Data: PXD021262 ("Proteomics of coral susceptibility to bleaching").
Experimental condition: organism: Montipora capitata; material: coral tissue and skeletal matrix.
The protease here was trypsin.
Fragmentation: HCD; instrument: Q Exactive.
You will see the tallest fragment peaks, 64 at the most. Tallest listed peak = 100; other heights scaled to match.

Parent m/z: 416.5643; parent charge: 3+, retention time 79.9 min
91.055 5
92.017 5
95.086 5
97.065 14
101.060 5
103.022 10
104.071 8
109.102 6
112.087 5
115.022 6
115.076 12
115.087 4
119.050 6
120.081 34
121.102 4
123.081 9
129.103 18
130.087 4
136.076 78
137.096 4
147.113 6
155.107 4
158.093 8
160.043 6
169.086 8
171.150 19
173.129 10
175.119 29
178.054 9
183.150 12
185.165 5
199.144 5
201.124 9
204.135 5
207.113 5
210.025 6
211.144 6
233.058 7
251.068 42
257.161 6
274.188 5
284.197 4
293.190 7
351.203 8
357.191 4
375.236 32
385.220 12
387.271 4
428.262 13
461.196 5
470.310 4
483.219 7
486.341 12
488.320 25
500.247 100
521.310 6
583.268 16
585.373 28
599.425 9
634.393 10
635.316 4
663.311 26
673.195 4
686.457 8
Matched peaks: imm. R-NH3 = 112.087; imm. Y = 136.076; y(1)-NH3 = 158.093; TV-CO internal = 173.129; y(1) = 175.119; PL-CO internal = 183.150; TV internal = 201.124; PL internal = 211.144; y(2)-NH3 = 257.161; y(2) = 274.188; y(5)^2 = 293.190; y(3) = 375.236; b(3) = 385.220; y(4)-H2O = 470.310; b(4)-NH3 = 483.219; y(4) = 488.320; b(4) = 500.247; y(5) = 585.373; a(5) = 635.316; b(5) = 663.311
Ranked matches:
1. RLDDYPLTVR, probability 99%
Share of listed intensity explained: 51%; Stretches of unproven order: R1-D3